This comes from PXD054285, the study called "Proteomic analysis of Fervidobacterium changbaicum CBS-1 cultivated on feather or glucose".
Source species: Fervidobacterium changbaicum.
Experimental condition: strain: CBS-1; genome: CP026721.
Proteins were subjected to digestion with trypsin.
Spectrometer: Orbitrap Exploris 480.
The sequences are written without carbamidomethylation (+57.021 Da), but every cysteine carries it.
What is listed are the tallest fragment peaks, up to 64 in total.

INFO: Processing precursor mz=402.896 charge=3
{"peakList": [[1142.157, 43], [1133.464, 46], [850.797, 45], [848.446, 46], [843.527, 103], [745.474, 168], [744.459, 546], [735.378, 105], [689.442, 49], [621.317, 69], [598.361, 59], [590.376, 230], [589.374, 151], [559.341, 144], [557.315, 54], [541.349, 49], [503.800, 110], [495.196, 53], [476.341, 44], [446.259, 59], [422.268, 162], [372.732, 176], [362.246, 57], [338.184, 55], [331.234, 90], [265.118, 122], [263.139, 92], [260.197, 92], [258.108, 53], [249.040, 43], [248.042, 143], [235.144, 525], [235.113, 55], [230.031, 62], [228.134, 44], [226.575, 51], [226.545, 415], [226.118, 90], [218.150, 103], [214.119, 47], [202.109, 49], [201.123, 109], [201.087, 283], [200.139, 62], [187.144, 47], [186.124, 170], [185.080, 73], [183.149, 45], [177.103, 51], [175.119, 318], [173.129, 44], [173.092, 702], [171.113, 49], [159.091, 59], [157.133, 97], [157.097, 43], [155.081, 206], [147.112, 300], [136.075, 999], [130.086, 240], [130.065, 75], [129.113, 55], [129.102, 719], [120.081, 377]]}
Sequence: AEYVGKLDLAK (99%)
Mods: none
Molecular formula: C55H91N13O17
Theoretical neutral mass: 1205.6656 Da
Backbone bonds with an ion: 8 of 10
Source protein: Methyl-accepting chemotaxis protein (CBS1_00925, A0ABX5QQM5)
Species: Fervidobacterium changbaicum
Order not fixed by the main ion series: A1-E2, G5-K6
Interpreted peaks: y1-H2O = 129.102; y1-NH3 = 130.086; Imm-Y = 136.075; y1 = 147.112; int VG = 157.097; a2 = 173.092; int GK = 186.124; y2-H2O = 200.139; b2 = 201.087; y2-NH3 = 201.123; y2 = 218.150; int YV-CO = 235.144; int YV = 263.139; y3 = 331.234; y7^2 = 372.732; y8^2 = 422.268; y4 = 446.259; y9^2 = 503.800; y5 = 559.341; y7 = 744.459; y8 = 843.527